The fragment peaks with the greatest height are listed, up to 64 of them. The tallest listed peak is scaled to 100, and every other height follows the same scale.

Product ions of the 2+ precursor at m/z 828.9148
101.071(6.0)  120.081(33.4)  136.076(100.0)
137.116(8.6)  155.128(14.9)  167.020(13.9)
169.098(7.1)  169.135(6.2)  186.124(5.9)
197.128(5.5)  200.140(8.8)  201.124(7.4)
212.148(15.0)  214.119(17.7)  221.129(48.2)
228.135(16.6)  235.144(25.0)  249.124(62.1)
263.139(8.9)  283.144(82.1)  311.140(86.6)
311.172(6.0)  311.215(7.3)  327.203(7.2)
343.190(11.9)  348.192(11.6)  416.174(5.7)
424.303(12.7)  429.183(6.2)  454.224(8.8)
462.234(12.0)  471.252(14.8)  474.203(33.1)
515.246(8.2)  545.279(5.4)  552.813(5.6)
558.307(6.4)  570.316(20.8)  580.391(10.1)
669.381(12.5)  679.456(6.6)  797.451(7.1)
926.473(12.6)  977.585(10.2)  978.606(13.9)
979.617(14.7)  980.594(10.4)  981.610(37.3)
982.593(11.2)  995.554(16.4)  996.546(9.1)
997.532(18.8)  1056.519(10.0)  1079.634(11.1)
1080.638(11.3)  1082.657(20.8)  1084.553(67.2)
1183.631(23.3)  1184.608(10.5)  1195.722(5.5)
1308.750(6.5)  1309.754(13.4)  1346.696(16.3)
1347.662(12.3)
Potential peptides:
1) YFYVSAEQVVQGMK(+8) - secure, 99%
Mass error: +2.5 ppm | Intensity explained: 55% | Cleavages seen: 11 of 13 | Organism: Homo sapiens | Neutral mass: 1655.815 Da
Peak identities: 155.128 -> y1; 343.190 -> y3; 471.252 -> y4; 570.316 -> y5; 669.381 -> y6; 797.451 -> y7; 926.473 -> y8; 997.532 -> y9; 1084.553 -> y10; 1183.631 -> y11; 1346.696 -> y12; 311.140 -> b2; 474.203 -> b3; 137.116 -> y1-H2O; 454.224 -> y4-NH3; 283.144 -> a2; 200.140 -> int. QV-CO; 228.135 -> int. QV; 235.144 -> int. YV-CO; 263.139 -> int. YV; 327.203 -> int. QVV; 101.071 -> imm. Q; 120.081 -> imm. F; 136.076 -> imm. Y

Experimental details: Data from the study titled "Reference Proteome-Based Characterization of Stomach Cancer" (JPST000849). This sample is of Homo sapiens origin. Gastric cancer cell lysates mixed with a heavy SILAC-labelled reference proteome, digested, peptides fractionated, and fractions analysed by LC-MS/MS on a Q Exactive. The sample: strain: SNU-1; material: cells; health: stomach cancer; fraction: fraction 7. The digesting enzyme was trypsin. Setup: Q Exactive, HCD.